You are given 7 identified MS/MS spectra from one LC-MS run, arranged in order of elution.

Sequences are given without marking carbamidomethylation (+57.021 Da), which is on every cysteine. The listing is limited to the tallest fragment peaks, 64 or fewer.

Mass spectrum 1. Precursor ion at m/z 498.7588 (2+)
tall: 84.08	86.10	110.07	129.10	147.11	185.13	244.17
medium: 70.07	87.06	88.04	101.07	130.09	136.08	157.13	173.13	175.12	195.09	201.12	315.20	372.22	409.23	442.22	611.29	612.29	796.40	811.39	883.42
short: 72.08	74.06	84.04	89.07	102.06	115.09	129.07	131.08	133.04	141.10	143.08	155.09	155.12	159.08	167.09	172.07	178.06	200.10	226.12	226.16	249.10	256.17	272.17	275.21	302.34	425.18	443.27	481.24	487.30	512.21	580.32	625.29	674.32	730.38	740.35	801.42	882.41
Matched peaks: 147.11 [y1], 372.22 [y3], 443.27 [y4], 580.32 [y5], 796.40 [y7], 883.42 [y8], 442.22 [y8++], 201.12 [b2], 625.29 [b6], 129.10 [y1-H2O], 130.09 [y1-NH3], 173.13 [a2], 425.18 [internal SEHA], 70.07 [immonium P], 84.04 [immonium E-H2O], 84.08 [immonium K-NH3], 86.10 [immonium L/I], 101.07 [immonium Q], 102.06 [immonium E], 110.07 [immonium H]
Match: LSSEHAPQK
Certainty: 98%
Chemical formula: C42H69N13O15
Precursor error: -0.6 ppm
Share of listed intensity explained: 52%
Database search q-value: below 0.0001

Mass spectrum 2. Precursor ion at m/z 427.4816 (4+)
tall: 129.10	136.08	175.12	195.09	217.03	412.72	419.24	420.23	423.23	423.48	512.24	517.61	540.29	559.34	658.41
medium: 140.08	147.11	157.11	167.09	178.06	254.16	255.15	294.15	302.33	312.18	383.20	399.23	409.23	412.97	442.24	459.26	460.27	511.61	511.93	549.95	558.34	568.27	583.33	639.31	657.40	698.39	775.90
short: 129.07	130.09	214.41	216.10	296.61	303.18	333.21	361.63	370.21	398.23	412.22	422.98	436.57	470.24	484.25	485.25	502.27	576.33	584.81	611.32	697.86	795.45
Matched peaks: 175.12 [y1], 303.18 [y2], 420.23 [y7++], 399.23 [y10+++], 442.24 [y11+++], 485.25 [y12+++], 775.90 [y13++], 517.61 [y13+++], 254.16 [b2], 383.20 [b3], 512.24 [b4], 611.32 [b5], 436.57 [b11+++], 511.61 [b13+++], 157.11 [y1-H2O], 540.29 [y9-NH3++], 484.25 [a4], 422.98 [prec-H2O++++], 423.23 [prec-NH3++++], 423.48 [prec-NH3++++ M+1]
Match: RPEEVTRPGERPQR
Certainty: 99%
Chemical formula: C70H119N27O23
Precursor error: +0.0 ppm
Share of listed intensity explained: 36%
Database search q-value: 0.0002

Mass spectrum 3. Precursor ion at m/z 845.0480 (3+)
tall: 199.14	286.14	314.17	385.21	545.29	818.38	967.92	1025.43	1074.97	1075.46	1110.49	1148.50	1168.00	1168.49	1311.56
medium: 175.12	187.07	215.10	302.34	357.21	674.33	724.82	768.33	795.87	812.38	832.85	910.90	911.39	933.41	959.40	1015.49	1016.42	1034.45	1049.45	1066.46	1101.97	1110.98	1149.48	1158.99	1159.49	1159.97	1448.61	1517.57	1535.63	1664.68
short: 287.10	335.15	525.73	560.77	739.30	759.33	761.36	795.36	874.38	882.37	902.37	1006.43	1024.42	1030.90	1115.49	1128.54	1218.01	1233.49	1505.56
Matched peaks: 175.12 [y1], 335.15 [y2], 545.29 [y4], 674.33 [y5], 761.36 [y6], 818.38 [y7], 933.41 [y8], 1034.45 [y9], 1148.50 [y10], 1311.56 [y11], 1448.61 [y12], 724.82 [y12++], 1535.63 [y13], 768.33 [y13++], 1664.68 [y14], 832.85 [y14++], 882.37 [y15++], 910.90 [y16++], 967.92 [y17++], 1025.43 [y18++], 1074.97 [y19++], 1110.49 [y20++], 1168.00 [y21++], 199.14 [b2], 314.17 [b3], 385.21 [b4], 759.33 [y13-H2O++], 902.37 [y16-NH3++], 959.40 [y17-NH3++], 1016.42 [y18-H2O++], 1066.46 [y19-NH3++], 1101.97 [y20-NH3++], 1158.99 [y21-H2O++], 1159.49 [y21-NH3++], 357.21 [a4], 187.07 [internal DA], 215.10 [internal VD], 286.14 [internal VDA], 287.10 [internal DNG]
Match: VVDAVDNGVESHYNTDGSEPICR
Certainty: 99%
Chemical formula: C104H161N31O41S
Precursor error: +1.4 ppm
Share of listed intensity explained: 76%
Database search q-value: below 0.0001

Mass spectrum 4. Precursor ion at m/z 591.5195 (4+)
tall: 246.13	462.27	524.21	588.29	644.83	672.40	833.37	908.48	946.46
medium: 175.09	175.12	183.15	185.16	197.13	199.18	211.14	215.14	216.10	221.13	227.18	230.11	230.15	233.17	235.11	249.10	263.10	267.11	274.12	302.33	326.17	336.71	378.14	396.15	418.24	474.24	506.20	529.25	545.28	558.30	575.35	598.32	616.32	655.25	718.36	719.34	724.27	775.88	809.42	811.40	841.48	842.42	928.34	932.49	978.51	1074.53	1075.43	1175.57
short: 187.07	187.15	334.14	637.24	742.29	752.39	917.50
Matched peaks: 418.24 [y3], 719.34 [y6], 833.37 [y7], 946.46 [y8], 1074.53 [y9], 1175.57 [y10], 588.29 [y10++], 644.83 [y11++], 718.36 [y12++], 775.88 [y13++], 811.40 [y14++], 267.11 [b2], 396.15 [b3], 524.21 [b4], 655.25 [b5], 742.29 [b6], 928.34 [b8], 1075.43 [b9], 529.25 [y9-NH3++], 249.10 [b2-H2O], 378.14 [b3-H2O], 506.20 [b4-H2O], 637.24 [b5-H2O], 724.27 [b6-H2O], 187.07 [internal AD], 187.15 [internal LT-CO], 197.13 [internal LT-H2O], 215.14 [internal LT], 230.11 [internal TQ], 235.11 [internal DF-CO], 263.10 [internal DF], 334.14 [internal ADF]
Match: EHEQMSADFLTQLNEGDRDK
Certainty: 99%
Chemical formula: C97H151N29O38S
Precursor error: -0.3 ppm
Share of listed intensity explained: 52%
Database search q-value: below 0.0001

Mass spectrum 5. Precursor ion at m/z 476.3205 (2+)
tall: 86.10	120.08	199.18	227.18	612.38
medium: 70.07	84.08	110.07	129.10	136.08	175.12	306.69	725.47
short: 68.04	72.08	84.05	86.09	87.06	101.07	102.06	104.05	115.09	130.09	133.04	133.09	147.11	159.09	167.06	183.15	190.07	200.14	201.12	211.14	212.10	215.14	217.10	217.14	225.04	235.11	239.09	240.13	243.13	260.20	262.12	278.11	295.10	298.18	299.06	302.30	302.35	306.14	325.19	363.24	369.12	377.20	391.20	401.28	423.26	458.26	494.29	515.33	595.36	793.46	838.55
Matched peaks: 175.12 [y1], 401.28 [y3], 515.33 [y4], 612.38 [y5], 306.69 [y5++], 725.47 [y6], 363.24 [y6++], 838.55 [y7], 227.18 [b2], 595.36 [y5-NH3], 298.18 [y5-NH3++], 199.18 [a2], 183.15 [internal LP-CO], 211.14 [internal LP], 212.10 [internal PN], 325.19 [internal LPN], 70.07 [immonium P], 86.10 [immonium L/I], 87.06 [immonium N]
Match: LLLPNLLR
Certainty: 99%
Chemical formula: C45H82N12O10
Precursor error: -1.3 ppm
Share of listed intensity explained: 59%
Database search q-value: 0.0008

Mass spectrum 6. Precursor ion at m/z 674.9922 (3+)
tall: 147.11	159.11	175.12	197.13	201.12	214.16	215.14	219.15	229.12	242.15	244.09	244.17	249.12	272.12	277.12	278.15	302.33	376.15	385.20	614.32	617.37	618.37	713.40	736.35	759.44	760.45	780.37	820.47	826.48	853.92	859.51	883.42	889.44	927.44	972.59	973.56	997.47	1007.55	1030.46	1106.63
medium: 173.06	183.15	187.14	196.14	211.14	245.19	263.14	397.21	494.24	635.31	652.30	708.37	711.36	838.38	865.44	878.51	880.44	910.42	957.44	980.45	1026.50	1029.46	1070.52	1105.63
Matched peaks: 147.11 [y1], 278.15 [y2], 635.31 [y5], 736.35 [y6], 883.42 [y7], 997.47 [y8], 652.30 [b5], 780.37 [b6], 927.44 [b7], 1026.50 [b8], 980.45 [y8-NH3], 910.42 [b7-NH3]
Match: KFDNFQFVNFTEVEMK
Certainty: 99%
Chemical formula: C94H135N21O27S
Precursor error: -0.5 ppm
Share of listed intensity explained: 20%
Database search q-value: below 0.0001

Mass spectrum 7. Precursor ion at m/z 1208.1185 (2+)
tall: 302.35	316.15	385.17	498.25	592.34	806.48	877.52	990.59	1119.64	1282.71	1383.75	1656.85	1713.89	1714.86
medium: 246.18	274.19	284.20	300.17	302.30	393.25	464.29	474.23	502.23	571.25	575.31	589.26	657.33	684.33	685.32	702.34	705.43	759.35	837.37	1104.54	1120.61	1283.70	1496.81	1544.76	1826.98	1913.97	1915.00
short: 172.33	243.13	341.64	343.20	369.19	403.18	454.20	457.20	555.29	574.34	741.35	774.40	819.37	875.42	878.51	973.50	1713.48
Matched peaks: 246.18 [y2], 393.25 [y3], 464.29 [y4], 592.34 [y5], 705.43 [y6], 806.48 [y7], 877.52 [y8], 990.59 [y9], 1119.64 [y10], 1282.71 [y11], 1383.75 [y12], 1656.85 [y14], 1713.89 [y15], 1826.98 [y16], 316.15 [b3], 502.23 [b4], 589.26 [b5], 702.34 [b6], 575.31 [y5-NH3], 571.25 [b5-H2O], 684.33 [b6-H2O], 741.35 [b7-H2O], 243.13 [internal EL], 300.17 [internal IW]
Match: SDIWSLGCITYELATLQAFVK
Certainty: 99%
Chemical formula: C111H171N25O33S
Precursor error: +1.4 ppm
Share of listed intensity explained: 61%
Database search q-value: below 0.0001

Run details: Species: Giardia duodenalis assemblage B. The study tests how stable transfection with a plasmid expressing a foreign gene (E. coli glucuronidase A, GusA, with a puromycin resistance marker) changes the whole proteome of Giardia lamblia WBC6 trophozoites. Untransfected and GusA-transfected trophozoites were compared by label-free shotgun proteomics with three biological replicates each and three repeat injections. The protein sample was treated with trypsin for digestion. Instrument used: Q Exactive HF. Fragmentation used: HCD.